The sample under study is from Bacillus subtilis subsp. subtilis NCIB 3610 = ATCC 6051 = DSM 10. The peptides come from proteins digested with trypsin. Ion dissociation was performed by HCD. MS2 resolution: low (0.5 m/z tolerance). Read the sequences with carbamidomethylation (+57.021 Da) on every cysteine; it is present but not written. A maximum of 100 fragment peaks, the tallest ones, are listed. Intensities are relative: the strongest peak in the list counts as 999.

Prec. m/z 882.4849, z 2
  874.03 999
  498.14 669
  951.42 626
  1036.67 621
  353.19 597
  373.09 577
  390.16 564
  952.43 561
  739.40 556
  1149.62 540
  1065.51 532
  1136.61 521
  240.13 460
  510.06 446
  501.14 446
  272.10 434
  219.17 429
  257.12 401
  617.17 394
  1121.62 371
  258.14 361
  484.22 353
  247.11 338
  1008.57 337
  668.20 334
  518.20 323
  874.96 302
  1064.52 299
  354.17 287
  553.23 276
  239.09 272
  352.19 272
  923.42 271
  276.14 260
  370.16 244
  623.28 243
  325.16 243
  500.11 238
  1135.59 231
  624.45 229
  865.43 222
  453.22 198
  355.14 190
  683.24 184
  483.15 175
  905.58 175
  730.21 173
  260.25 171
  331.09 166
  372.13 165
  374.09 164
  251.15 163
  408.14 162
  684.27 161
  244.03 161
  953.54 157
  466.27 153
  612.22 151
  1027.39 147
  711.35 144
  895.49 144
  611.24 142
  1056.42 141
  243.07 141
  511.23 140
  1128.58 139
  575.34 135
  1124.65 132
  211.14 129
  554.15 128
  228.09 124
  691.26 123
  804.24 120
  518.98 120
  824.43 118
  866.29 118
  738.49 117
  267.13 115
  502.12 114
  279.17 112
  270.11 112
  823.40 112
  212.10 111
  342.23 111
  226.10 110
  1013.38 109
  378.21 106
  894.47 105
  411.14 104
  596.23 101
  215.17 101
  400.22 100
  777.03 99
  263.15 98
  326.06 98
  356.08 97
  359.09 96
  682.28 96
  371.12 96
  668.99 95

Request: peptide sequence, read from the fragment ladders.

Precursor neutral mass is 1762.955 Da (m/z 882.4849, charge state 2+).

With water plus a proton (19.018) as the starting point, the y ladder from the C-terminus reads:
y2 272.10: +253.08 = a gap that fits P + R (order open)
y3 373.09: +100.99 = T
y4 510.06: +136.97 = H
y5 623.28: +113.22 = L/I
y7 823.40: +200.12 = a gap that fits A + E, or L/I + S, or T + V (order open)
y8 894.47: +71.07 = A
y9 951.42: +56.95 = G
y10 1064.52: +113.10 = L/I
y11 1135.59: +71.07 = A
MH+ - last y ion: 628.37 = an open gap

Start at 1.007 (a proton) and follow the b series from the N-terminus:
b2 257.12: +256.11 = a mass that would fit K/Q + K/Q
b3 370.16: +113.04 = L/I
b4 501.14: +130.98 = M

Between the cleavages of b 501.14 and y 1135.59, by the precursor mass: 128.24 = K/Q

These steps get as far as [gap 256.11]LM(K/Q)ALGA[gap 200.12]LHT[gap 253.08], leaving the gaps open. Each L may be isoleucine.

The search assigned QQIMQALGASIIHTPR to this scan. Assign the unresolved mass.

The gap of 256.11 is QQ, calculated 256.117.
The gap of 200.12 is SI, calculated 200.116.
The gap of 253.08 is PR, calculated 253.154.
Peptide mass: 1762.951 Da (calculated).

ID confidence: 0.99
Identified fragments: 272.10 -> y2 | 373.09 -> y3 | 510.06 -> y4 | 623.28 -> y5 | 823.40 -> y7 | 894.47 -> y8 | 951.42 -> y9 | 1064.52 -> y10 | 1135.59 -> y11 | 257.12 -> b2 | 370.16 -> b3 | 501.14 -> b4 | 239.09 -> b2-H2O | 352.19 -> b3-H2O | 483.15 -> b4-H2O | 611.24 -> b5-H2O | 612.22 -> b5-NH3 | 682.28 -> b6-H2O | 683.24 -> b6-NH3 | 923.42 -> b9-H2O | 374.09 -> y3 isotope | 502.12 -> b4 isotope | 511.23 -> y4 isotope